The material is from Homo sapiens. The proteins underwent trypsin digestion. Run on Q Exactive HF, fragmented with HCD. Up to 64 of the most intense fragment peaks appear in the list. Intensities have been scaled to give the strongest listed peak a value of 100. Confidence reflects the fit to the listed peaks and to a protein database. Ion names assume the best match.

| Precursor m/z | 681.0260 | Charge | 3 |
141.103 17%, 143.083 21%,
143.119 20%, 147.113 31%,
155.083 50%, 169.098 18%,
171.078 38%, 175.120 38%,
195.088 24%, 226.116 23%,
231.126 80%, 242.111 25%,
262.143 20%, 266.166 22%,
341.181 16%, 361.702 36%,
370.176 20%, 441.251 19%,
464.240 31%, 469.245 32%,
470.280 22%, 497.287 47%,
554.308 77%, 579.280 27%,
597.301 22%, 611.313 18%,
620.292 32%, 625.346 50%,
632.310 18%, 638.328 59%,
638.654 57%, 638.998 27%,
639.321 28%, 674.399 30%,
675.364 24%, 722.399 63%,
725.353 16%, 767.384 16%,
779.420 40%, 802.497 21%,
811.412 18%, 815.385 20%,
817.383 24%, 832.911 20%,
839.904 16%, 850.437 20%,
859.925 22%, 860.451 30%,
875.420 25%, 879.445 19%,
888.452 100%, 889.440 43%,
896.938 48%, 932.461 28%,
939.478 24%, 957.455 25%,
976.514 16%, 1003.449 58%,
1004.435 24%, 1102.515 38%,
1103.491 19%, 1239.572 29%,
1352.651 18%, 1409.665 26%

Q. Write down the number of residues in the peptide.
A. It has 19 residues.

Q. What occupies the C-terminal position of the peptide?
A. K, that is, lysine.

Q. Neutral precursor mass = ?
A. 2040.056 Da, obtained as 3 × (m/z − 1.00728).

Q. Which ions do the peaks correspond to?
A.
888.452,y17^2+
638.328,y18^3+
1003.449,y9
1102.515,y10
620.292,y11^2+
147.113,y1
464.240,y4
1239.572,y11
939.478,b18-NH3^2+
817.383,y7
675.364,parent-NH3^3+
859.925,y16^2+
266.166,b2
470.280,b9^2+
802.497,b8
262.143,y2
879.445,y17-H2O^2+
811.412,y15^2+
1352.651,y12

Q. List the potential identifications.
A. KHGPVGLLHVDAHTDTTDK (99%)